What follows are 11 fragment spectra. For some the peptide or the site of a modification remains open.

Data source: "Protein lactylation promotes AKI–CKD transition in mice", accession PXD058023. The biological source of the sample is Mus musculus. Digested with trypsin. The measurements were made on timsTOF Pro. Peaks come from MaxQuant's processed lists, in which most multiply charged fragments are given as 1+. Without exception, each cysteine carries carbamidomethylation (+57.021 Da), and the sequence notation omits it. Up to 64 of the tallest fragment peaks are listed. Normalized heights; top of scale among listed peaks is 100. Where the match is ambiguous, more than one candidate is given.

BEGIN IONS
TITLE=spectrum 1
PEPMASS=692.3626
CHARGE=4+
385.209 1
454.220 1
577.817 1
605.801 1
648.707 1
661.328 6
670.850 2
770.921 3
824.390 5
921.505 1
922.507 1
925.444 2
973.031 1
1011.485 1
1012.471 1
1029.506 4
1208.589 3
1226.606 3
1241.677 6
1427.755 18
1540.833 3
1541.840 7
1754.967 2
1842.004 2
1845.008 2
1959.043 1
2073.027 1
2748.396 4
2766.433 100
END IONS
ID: REDIFYTSK(+86.04)LWSTFHRPELVR (tentative)
Neutral mass: 2765.421 Da
Fragment annotation:
577.817: y9^2
1241.677: y10
1427.755: y11
1540.833: y12
770.921: y12^2
1754.967: y13
1842.004: y14
921.505: y14^2
661.328: b5
824.390: b6
925.444: b7
1012.471: b8
1226.606: b9
454.220: b7-H2O^2
1208.589: b9-H2O
2766.433: parent

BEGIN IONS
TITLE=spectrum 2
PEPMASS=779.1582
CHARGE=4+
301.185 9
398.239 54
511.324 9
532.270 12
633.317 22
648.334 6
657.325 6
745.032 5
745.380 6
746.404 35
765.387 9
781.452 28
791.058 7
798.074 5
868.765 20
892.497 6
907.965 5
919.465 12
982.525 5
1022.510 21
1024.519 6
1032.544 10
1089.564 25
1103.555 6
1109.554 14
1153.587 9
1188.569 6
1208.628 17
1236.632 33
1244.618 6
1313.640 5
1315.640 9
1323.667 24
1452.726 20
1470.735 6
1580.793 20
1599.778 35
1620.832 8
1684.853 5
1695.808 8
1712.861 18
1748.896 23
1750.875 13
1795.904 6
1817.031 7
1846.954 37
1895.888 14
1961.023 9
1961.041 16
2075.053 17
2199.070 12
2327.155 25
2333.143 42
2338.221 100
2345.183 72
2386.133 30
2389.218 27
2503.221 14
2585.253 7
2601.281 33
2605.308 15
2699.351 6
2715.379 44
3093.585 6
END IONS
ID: VKPGYLGTAFAHYDVQVIDEQGNVLPPGK via the M+1 peak (fair)
Neutral mass: 3112.604 Da (M+1 peak)
Fragment annotation:
301.185: y3
398.239: y4
511.324: y5
781.452: y8
1153.587: y11
1846.954: b17
2075.053: b19
2503.221: b23
2715.379: b25
892.497: y9-NH3
2585.253: b24-NH3

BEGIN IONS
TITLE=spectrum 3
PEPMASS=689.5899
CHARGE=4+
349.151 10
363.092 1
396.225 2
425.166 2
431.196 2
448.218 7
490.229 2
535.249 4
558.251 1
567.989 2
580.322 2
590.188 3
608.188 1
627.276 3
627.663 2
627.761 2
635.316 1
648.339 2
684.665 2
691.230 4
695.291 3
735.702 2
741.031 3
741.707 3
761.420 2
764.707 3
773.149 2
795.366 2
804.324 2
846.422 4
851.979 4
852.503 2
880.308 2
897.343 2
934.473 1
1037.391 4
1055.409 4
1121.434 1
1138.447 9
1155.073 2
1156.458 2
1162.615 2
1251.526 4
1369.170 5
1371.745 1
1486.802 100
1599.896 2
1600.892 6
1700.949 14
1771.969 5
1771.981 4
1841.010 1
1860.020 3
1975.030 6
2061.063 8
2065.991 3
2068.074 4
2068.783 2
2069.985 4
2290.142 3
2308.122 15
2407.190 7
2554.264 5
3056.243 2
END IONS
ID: SNFVSCSDSATLPQVADHLDHIK(+86.04)K (tentative)
Neutral mass: 2754.330 Da
Fragment annotation:
1162.615: y9
1486.802: y12
1599.896: y13
1700.949: y14
1771.969: y15
2061.063: y18
741.031: y19^3
2308.122: y20
2407.190: y21
2554.264: y22
349.151: b3
448.218: b4
535.249: b5
695.291: b6
897.343: b8
1055.409: b10
1156.458: b11
1371.745: y11-H2O
1841.010: y16-H2O
431.196: b4-NH3
880.308: b8-NH3
1037.391: b10-H2O
1138.447: b11-H2O
1251.526: b12-H2O
396.225: internal PQVA

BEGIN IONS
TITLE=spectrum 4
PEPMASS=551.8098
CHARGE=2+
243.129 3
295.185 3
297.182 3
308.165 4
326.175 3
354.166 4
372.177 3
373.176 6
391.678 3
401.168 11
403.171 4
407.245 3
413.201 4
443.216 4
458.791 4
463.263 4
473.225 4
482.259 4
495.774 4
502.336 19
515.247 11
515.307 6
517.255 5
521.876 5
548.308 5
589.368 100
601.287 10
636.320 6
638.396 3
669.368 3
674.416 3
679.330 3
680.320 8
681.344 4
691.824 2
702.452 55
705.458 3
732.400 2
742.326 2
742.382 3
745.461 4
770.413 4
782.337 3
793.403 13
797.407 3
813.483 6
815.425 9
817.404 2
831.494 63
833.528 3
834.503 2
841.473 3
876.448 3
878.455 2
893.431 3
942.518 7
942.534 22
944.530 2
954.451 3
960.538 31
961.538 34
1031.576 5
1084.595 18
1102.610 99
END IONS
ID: AAEELSK(+86.04)LR (good)
PTMs: hydroxyisobutyrylation on K7
Theoretical neutral mass: 1101.6030 Da
Share of listed intensity explained: 68%
Neutral mass: 1101.605 Da
Order not fixed by the main ion series: K7-R9
Fragment annotation:
502.336: y3
589.368: y4
295.185: y4^2
702.452: y5
831.494: y6
960.538: y7
1031.576: y8
401.168: b4
601.287: b6
813.483: y6-H2O
407.245: y6-H2O^2
797.407: b7-H2O
373.176: a4
1102.610: parent
354.166: internal EEL-H2O
372.177: internal EEL
443.216: internal AEEL
961.538: y7 M+1

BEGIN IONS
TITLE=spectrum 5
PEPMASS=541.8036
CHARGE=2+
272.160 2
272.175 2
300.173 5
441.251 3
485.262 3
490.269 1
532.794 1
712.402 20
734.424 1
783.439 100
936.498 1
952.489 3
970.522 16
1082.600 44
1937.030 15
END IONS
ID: IWAGK(+86.04)FFK (good)
PTMs: hydroxyisobutyrylation on K5
Theoretical neutral mass: 1081.5961 Da
Share of listed intensity explained: 85%
Neutral mass: 1081.593 Da
Order not fixed by the main ion series: G4-K5
Fragment annotation:
441.251: y3
712.402: y5
783.439: y6
485.262: y7^2
300.173: b2
936.498: b7
952.489: y7-NH3
272.175: a2
1082.600: parent
272.160: internal GK(+86.04)
490.269: internal AGK(+86.04)F

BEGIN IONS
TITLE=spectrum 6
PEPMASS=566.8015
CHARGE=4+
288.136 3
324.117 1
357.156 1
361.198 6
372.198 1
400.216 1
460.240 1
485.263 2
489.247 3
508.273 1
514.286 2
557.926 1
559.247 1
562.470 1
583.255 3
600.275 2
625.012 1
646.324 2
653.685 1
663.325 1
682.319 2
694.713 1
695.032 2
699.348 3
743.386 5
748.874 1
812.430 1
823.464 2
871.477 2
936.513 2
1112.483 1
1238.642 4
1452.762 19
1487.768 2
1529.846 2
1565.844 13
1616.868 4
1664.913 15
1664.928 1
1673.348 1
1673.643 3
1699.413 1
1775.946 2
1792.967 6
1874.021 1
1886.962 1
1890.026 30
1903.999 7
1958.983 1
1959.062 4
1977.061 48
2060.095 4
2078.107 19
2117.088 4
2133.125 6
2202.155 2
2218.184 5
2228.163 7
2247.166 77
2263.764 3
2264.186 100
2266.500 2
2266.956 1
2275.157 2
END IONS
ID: WTSPQVIK(+86.04)ETHKPLGDWR (good)
PTMs: hydroxyisobutyrylation on K8
Theoretical neutral mass: 2263.1750 Da
Share of listed intensity explained: 66%
Neutral mass: 2263.177 Da
Order not fixed by the main ion series: E9-H11, L14-D16, W17-R18
Fragment annotation:
361.198: y2
646.324: y5
743.386: y6
372.198: y6^2
871.477: y7
1238.642: y10
1452.762: y11
1565.844: y12
1664.913: y13
1792.967: y14
1890.026: y15
1977.061: y16
2078.107: y17
288.136: b2
600.275: b5
699.348: b6
812.430: b7
1903.999: b16
1775.946: y14-NH3
936.513: y15-H2O^2
1959.062: y16-H2O
2060.095: y17-H2O
357.156: b3-H2O
583.255: b5-NH3
682.319: b6-NH3
1886.962: b16-NH3
2264.186: parent

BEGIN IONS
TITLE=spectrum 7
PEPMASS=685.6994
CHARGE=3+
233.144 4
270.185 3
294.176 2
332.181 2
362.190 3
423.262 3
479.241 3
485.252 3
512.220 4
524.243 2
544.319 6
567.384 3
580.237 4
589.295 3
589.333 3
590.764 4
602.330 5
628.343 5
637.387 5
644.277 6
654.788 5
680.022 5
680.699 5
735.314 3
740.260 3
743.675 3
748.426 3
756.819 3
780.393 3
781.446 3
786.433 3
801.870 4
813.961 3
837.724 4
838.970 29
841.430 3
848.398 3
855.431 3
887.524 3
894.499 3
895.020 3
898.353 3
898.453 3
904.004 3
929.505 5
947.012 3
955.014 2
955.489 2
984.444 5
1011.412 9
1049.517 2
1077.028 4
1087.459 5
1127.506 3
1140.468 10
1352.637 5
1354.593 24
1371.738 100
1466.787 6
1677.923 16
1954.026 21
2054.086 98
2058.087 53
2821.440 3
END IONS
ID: YSQPLHEEIALHK(+86.04)YLK (speculative)
Neutral mass: 2054.076 Da
Fragment annotation:
423.262: y3
637.387: y4
887.524: y6
1466.787: y11
838.970: y13^2
589.295: b5
984.444: b8
898.453: b14^2
955.014: b15^2
781.446: y12-H2O^2
894.499: y14-NH3^2
680.022: parent-NH3^3

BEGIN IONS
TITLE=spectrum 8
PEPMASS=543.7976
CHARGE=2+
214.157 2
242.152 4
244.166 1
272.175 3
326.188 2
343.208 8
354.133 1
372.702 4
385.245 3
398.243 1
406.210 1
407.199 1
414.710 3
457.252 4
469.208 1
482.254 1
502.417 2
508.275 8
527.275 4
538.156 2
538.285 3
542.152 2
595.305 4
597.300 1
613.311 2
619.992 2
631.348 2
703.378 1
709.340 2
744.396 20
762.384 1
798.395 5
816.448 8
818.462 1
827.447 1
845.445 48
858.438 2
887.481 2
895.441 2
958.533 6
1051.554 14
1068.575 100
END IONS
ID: QLTK(+72.02)SNAPR (fair)
Neutral mass: 1085.581 Da
Fragment annotation:
272.175: y2
343.208: y3
457.252: y4
845.445: y7
958.533: y8
242.152: b2
744.396: b6
372.702: b6^2
326.188: y3-NH3
827.447: y7-H2O
414.710: y7-NH3^2
613.311: b5-NH3
798.395: b7-NH3
895.441: b8-NH3
214.157: a2

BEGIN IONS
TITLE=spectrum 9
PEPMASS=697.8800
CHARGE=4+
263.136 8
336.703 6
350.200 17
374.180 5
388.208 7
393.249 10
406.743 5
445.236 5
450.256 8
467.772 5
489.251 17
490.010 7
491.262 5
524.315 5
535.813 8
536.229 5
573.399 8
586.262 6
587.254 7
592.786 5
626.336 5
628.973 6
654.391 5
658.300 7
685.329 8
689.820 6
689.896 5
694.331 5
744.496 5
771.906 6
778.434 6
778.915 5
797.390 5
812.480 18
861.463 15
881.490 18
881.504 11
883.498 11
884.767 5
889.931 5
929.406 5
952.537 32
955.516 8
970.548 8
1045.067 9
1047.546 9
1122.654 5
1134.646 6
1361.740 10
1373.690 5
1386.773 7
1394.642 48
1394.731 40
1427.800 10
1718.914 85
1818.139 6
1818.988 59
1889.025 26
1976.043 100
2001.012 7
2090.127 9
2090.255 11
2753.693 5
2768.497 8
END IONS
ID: HHITPLLSAVYEGHVSCVK(+86.04)LLLSK via the M+1 peak (speculative)
Neutral mass: 2787.491 Da (M+1 peak)
Fragment annotation:
573.399: y5
778.434: y13^2
1718.914: y14
1889.025: y16
1976.043: y17
1045.067: y18^2
388.208: b3
489.251: b4
350.200: b6^2
812.480: b7
406.743: b7^2
450.256: b8^2
970.548: b9
1361.740: b12
2001.012: b18
881.504: b8-H2O
952.537: b9-H2O

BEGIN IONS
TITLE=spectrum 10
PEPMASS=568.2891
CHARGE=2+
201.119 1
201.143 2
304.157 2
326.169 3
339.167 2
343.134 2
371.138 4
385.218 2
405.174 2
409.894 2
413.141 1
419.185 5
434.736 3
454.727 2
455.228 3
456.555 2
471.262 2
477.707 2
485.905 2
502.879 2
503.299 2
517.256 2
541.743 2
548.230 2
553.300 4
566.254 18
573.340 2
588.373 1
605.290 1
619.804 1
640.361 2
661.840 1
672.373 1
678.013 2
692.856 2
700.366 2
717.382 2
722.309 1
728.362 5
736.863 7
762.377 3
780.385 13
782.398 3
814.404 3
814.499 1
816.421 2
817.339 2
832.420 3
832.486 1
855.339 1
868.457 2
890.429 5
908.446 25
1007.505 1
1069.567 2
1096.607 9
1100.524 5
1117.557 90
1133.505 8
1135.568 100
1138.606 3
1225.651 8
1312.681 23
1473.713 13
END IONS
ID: QVQK(+86.04)FDER (good)
PTMs: hydroxyisobutyrylation on K4
Theoretical neutral mass: 1134.5669 Da
Share of listed intensity explained: 44%
Neutral mass: 1134.564 Da
Order not fixed by the main ion series: E7-R8
Fragment annotation:
304.157: y2
419.185: y3
566.254: y4
780.385: y5
908.446: y6
454.727: y6^2
1007.505: y7
717.382: b5
832.420: b6
762.377: y5-H2O
890.429: y6-H2O
339.167: b3-NH3
553.300: b4-NH3
700.366: b5-NH3
814.404: b6-H2O
1135.568: parent
605.290: internal QK(+86.04)FD

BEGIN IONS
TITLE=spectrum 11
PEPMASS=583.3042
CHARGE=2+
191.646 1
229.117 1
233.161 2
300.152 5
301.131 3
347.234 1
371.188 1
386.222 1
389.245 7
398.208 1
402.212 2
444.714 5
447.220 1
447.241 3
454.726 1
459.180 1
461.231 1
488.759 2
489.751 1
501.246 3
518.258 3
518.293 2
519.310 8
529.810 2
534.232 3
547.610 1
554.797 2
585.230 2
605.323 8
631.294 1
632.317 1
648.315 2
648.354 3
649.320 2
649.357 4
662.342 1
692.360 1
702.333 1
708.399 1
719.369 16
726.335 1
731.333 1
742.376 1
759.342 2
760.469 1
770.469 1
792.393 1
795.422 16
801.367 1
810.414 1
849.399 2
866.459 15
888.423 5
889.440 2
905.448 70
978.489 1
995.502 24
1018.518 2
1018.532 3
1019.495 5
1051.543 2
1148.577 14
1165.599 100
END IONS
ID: AVEAFETAK(+72.02)K (fair)
Neutral mass: 1164.594 Da
Fragment annotation:
519.310: y4
648.354: y5
795.422: y6
398.208: y6^2
866.459: y7
995.502: y8
300.152: b3
371.188: b4
518.258: b5
1019.495: b9
801.367: b8-H2O
501.246: b9-H2O^2
1165.599: parent
447.220: internal VEAF